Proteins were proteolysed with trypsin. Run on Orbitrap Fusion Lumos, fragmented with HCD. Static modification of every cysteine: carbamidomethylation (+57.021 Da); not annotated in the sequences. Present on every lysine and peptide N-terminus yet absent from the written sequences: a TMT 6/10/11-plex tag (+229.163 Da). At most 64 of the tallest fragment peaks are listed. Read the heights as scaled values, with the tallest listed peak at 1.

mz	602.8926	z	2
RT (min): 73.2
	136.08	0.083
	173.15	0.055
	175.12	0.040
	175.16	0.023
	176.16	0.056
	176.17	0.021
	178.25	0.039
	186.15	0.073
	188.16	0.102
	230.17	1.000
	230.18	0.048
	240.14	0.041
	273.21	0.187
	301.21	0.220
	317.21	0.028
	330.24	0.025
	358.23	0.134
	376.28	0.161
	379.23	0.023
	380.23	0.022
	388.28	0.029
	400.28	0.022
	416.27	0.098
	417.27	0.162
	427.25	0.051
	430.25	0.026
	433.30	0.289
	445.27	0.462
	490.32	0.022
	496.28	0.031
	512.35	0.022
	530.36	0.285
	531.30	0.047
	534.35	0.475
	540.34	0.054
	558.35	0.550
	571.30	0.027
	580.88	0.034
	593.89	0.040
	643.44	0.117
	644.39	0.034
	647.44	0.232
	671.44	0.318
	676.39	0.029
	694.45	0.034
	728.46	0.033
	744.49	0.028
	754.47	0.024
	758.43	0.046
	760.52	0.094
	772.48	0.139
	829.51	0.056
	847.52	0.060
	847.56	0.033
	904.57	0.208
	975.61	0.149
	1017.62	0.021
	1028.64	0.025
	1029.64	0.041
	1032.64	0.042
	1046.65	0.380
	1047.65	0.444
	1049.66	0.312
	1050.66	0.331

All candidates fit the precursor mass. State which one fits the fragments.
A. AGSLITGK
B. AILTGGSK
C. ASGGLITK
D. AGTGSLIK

Candidate A: AGSLITGK.

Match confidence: confident
Ions assigned:
- tag ion, 230.17
- a1, 273.21
- b1, 301.21
- a2, 330.24
- b2, 358.23
- y1, 376.28
- y2-NH3, 416.27
- a3, 417.27
- b3-H2O, 427.25
- y2, 433.30
- b3, 445.27
- a4, 530.36
- y3, 534.35
- b4-H2O, 540.34
- b4, 558.35
- parent-H2O 2+, 593.89
- a5, 643.44
- y4, 647.44
- b5, 671.44
- a6, 744.49
- b6-H2O, 754.47
- y5, 760.52
- b6, 772.48
- b7, 829.51
- y6, 847.56
- y7, 904.57